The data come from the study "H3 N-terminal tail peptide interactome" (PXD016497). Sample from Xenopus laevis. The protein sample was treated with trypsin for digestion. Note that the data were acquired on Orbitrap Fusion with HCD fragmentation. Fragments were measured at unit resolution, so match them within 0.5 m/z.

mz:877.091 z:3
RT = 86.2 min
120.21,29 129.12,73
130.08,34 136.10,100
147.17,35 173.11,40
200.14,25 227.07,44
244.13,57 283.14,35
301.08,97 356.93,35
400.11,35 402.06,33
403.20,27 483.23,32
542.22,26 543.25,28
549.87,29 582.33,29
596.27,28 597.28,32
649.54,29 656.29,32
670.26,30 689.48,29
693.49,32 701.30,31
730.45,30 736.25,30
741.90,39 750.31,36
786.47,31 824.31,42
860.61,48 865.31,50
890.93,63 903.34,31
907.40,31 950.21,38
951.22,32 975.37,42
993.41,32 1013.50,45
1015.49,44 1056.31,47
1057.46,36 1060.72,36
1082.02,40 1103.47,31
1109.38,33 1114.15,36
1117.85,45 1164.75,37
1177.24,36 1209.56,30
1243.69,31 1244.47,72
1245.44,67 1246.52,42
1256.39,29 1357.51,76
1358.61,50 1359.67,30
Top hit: DGQVTVTNDGATILGMMDVDHQIAK
Estimated confidence: 99%
Molecular formula: C109H181N31O40S2
Cleavages seen: 12 of 24
Source protein: T-complex protein 1 subunit epsilon (cct5.S, Q7ZTM0)
Position in protein: 65-89
Species: Xenopus laevis
Neutral mass: 2628.251 Da
Stretches of unproven order: D1-G2, T5-V6, N8-A11, G15-M16, M17-D20, H21-A24
Assignments: 147.17 [y1], 173.11 [b2], 200.14 [y2-H2O], 301.08 [b3], 400.11 [b4], 542.22 [y15-H2O+++], 582.33 [b6-H2O], 596.27 [y5], 670.26 [y12-H2O++], 693.49 [b14++], 701.30 [b7], 736.25 [y13++], 786.47 [y14++], 1015.49 [y19++], 1056.31 [y9], 1057.46 [y9 isotope], 1244.47 [y11], 1245.44 [y11 isotope], 1357.51 [y12], 1358.61 [y12 isotope]